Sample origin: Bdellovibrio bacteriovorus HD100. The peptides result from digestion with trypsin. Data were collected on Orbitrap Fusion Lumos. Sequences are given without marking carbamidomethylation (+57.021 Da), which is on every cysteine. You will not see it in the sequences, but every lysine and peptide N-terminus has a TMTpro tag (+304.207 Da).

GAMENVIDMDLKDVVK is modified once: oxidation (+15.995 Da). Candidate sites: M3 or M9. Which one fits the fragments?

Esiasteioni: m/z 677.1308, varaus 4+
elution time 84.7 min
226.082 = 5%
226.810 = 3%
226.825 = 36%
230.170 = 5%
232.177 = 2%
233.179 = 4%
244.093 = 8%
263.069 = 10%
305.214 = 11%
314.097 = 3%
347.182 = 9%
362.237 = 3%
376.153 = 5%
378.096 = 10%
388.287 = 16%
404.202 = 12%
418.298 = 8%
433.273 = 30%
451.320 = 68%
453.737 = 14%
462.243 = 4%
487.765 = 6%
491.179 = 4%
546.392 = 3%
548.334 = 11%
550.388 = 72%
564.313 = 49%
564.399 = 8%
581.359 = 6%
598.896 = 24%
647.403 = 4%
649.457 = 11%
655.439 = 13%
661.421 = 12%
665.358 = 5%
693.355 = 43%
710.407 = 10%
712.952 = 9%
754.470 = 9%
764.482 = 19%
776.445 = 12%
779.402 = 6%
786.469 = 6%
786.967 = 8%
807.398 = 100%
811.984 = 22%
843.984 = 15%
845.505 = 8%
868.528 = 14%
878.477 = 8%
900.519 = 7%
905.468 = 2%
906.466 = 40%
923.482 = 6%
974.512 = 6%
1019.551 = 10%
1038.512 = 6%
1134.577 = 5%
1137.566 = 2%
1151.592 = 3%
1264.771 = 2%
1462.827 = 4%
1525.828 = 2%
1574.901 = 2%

Assigned site M9: GAMENVIDM[+15.9949]DLKDVVK. Localization to M9 is in line with b3 at 564.313, b4 at 693.355 and b5 at 807.398; localization to M3 is not.

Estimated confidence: 99%
Peak identities:
m/z 226.08: int(EN-H2O)
m/z 244.09: int(EN)
m/z 263.07: int(DM[+15.9949])
m/z 305.21: cleaved tag
m/z 362.24: b1
m/z 376.15: int(IDM[+15.9949])
m/z 378.10: int(DM[+15.9949]D)
m/z 433.27: b2
m/z 451.32: y1
m/z 491.18: int(IDM[+15.9949]D)
m/z 546.39: int(LK)
m/z 548.33: int(KD)
m/z 550.39: y2
m/z 564.31: b3
m/z 598.90: y5++
m/z 647.40: int(KDV)
m/z 649.46: y3
m/z 655.44: y6++
m/z 661.42: int(DLK)
m/z 665.36: a4
m/z 693.36: b4
m/z 712.95: y7++
m/z 754.47: y8-CH4SO++
m/z 764.48: y4
m/z 776.45: int(DLKD)
m/z 779.40: a5
m/z 786.47: y8++
m/z 786.97: y8++ 13C
m/z 807.40: b5
m/z 811.98: y9-CH4SO++
m/z 843.98: y9++
m/z 868.53: y10-CH4SO++
m/z 878.48: a6
m/z 900.52: y10++
m/z 906.47: b6
m/z 1019.55: b7
m/z 1134.58: b8